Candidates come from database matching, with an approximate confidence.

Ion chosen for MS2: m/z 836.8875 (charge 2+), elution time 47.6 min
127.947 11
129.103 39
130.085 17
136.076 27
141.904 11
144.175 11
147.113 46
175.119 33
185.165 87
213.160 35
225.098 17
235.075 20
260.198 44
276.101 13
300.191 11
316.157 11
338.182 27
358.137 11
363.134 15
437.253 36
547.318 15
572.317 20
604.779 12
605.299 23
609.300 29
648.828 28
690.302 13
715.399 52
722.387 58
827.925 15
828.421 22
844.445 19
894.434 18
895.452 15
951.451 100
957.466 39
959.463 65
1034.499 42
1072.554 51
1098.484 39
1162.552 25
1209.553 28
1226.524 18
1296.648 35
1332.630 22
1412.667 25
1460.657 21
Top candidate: VISM[Oxidation]QM[Oxidation]GGDLGDVYR
Match confidence: 0.99
Alternative assignments: none
Modified residues: oxidation on M4 and oxidation on M6 | Formula: C69H113N19O25S2 | Calculated mass: 1671.7596 Da | Mass error: +0.5 ppm | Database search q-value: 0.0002 | Precursor neutral mass: 1671.760 Da
Labelled peaks: 175.119 y1 | 338.182 y2 | 437.253 y3 | 609.300 y5 | 722.387 y6 | 894.434 y8 | 951.451 y9 | 1098.484 y10 | 1226.524 y11 | 213.160 b2 | 300.191 b3 | 1162.552 y11-CH4SO | 604.779 y11-H2O^2+ | 185.165 a2 | 363.134 int(SM[Oxidation]Q) | 136.076 imm(Y)

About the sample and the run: For digestion, trypsin was used. The instrument used was Q Exactive HF.